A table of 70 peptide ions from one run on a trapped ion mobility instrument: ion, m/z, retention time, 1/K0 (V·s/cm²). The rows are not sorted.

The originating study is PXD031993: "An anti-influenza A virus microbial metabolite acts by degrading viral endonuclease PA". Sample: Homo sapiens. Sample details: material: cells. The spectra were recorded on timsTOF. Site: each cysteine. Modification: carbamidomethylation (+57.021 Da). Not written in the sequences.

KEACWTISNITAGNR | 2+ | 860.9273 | 38.0 min | 1.072
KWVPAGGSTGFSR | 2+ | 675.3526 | 22.9 min | 0.969
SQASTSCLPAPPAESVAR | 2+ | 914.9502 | 32.8 min | 1.101
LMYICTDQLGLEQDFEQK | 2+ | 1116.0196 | 70.1 min | 1.239
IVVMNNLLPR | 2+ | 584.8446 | 56.4 min | 0.914
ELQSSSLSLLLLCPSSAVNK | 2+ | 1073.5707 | 78.9 min | 1.250
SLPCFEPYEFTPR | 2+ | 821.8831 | 65.4 min | 1.075
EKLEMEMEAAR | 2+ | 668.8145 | 24.3 min | 0.989
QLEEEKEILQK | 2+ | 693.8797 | 21.4 min | 0.997
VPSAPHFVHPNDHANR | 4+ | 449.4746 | 13.0 min | 0.787
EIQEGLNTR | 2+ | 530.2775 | 13.9 min | 0.855
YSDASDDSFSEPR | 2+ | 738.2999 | 19.0 min | 1.000
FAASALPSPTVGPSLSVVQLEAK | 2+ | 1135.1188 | 73.6 min | 1.294
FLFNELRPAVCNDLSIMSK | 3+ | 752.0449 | 73.9 min | 0.913
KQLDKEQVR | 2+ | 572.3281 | 6.5 min | 0.894
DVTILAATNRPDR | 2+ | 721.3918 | 30.3 min | 1.030
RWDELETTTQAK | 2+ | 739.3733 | 23.0 min | 1.016
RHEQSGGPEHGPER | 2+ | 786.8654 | 2.9 min | 0.981
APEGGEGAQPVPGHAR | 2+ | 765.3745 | 7.7 min | 1.058
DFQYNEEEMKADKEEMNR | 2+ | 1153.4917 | 25.5 min | 1.231
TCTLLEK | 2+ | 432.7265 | 17.1 min | 0.804
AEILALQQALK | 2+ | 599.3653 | 55.5 min | 0.935
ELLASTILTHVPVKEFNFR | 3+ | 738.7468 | 75.2 min | 0.977
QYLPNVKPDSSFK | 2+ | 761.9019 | 32.8 min | 1.060
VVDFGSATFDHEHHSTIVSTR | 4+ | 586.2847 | 31.4 min | 0.911
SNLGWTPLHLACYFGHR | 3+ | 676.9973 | 65.8 min | 0.930
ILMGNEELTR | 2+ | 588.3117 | 33.2 min | 0.922
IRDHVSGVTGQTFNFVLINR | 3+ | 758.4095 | 54.9 min | 0.937
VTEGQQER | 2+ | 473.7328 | 5.6 min | 0.802
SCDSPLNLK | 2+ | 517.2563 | 25.8 min | 0.864
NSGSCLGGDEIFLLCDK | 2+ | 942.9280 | 64.4 min | 1.143
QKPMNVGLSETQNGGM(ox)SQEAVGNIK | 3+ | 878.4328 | 31.2 min | 0.979
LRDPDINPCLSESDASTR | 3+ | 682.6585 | 29.4 min | 0.896
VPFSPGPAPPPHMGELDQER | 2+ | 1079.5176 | 43.5 min | 1.200
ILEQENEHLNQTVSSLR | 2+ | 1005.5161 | 35.8 min | 1.209
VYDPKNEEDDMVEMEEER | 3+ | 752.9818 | 36.4 min | 0.900
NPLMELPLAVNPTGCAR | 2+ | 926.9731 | 72.5 min | 1.132
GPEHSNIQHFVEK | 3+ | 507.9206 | 13.2 min | 0.799
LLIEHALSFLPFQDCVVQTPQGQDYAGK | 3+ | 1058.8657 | 81.7 min | 1.045
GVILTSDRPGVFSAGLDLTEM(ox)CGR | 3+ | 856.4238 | 63.2 min | 0.982
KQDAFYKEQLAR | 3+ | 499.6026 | 15.1 min | 0.821
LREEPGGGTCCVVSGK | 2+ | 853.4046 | 12.2 min | 1.057
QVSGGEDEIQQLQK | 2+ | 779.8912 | 25.5 min | 1.017
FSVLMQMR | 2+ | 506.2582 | 50.6 min | 0.841
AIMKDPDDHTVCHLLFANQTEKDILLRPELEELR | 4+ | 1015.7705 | 64.8 min | 1.167
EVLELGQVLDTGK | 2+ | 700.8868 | 59.9 min | 0.992
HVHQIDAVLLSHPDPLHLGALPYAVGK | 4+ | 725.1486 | 63.2 min | 0.950
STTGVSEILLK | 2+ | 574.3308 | 44.4 min | 0.897
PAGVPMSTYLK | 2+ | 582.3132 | 41.5 min | 0.902
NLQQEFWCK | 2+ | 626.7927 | 42.1 min | 0.931
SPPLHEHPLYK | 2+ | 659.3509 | 11.6 min | 0.960
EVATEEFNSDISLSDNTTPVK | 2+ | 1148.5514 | 50.5 min | 1.263
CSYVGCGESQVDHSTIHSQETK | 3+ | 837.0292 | 15.3 min | 1.050
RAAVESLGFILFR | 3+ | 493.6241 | 72.5 min | 0.837
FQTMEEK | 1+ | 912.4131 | 11.2 min | 1.093
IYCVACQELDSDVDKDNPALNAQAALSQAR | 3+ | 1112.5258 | 57.9 min | 1.100
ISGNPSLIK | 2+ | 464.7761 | 21.9 min | 0.807
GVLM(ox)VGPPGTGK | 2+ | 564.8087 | 20.0 min | 0.905
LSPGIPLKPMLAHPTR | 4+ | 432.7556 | 41.9 min | 0.825
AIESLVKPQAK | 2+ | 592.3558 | 19.2 min | 0.945
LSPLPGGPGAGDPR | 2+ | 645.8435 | 30.5 min | 0.943
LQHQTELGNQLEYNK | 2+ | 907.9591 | 21.7 min | 1.119
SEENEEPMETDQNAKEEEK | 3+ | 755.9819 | 8.9 min | 0.898
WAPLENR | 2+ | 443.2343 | 27.0 min | 0.810
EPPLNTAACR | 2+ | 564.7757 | 14.1 min | 0.882
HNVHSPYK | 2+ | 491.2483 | 6.5 min | 0.840
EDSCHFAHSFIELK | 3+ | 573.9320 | 39.8 min | 0.880
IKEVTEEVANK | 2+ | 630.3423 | 10.4 min | 0.946
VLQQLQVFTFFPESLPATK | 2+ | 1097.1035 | 85.7 min | 1.288
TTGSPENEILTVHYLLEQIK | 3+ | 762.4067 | 81.1 min | 1.004